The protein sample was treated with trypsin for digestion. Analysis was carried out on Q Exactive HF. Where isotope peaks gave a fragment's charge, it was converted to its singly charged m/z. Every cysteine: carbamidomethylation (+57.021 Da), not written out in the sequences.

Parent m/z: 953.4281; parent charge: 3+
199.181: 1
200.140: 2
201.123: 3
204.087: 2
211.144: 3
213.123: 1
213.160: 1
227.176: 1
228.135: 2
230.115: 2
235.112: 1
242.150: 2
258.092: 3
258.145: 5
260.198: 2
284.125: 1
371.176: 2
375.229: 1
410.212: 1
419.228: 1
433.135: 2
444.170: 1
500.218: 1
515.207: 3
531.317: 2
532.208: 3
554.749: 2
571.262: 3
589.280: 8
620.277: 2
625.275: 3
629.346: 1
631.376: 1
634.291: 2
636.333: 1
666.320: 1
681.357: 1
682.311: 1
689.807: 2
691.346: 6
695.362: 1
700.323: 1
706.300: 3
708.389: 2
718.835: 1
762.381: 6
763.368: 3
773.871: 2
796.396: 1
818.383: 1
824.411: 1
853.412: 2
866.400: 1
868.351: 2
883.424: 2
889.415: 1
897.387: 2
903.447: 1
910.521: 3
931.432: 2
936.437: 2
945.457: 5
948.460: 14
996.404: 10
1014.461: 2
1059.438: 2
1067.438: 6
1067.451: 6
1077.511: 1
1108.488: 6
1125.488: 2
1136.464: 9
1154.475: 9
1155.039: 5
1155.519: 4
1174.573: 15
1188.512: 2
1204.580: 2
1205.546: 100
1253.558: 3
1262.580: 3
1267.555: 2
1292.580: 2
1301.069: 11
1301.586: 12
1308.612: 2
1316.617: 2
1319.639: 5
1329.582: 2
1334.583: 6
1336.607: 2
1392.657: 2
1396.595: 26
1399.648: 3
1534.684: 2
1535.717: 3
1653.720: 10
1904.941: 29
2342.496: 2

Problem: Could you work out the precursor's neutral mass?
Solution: The calculation (m/z − 1.00728) × 3 returns 2857.262 Da.

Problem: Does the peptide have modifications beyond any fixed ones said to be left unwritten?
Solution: The answer is no.

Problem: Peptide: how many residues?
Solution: Number of residues: 25.

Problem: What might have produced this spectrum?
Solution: SGLPLCEACHQASLEPCWACGDVIK - 0.98

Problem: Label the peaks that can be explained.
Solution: [(1205.546, "y10+"), (948.460, "y8+"), (1301.069, "y22++"), (1653.720, "b15+"), (1108.488, "y9+"), (1334.583, "y11+"), (762.381, "y7+"), (691.346, "y6+"), (258.145, "b3+"), (258.092, "int. PC"), (1253.558, "b11+"), (515.207, "int. PCWA"), (201.123, "int. SL"), (211.144, "int. LP"), (706.300, "b13++"), (1188.512, "y10-NH3+"), (554.749, "y9++"), (931.432, "y8-NH3+"), (1534.684, "y13+"), (531.317, "y5+"), (260.198, "y2+"), (1125.488, "b10+"), (371.176, "int. PLC"), (1292.580, "y22-NH3++"), (500.218, "int. PLCE"), (213.160, "int. VI"), (444.170, "int. PCW")]

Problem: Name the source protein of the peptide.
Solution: Filamin-binding LIM protein 1 (fblim1, Q08B86), residues 149 to 173.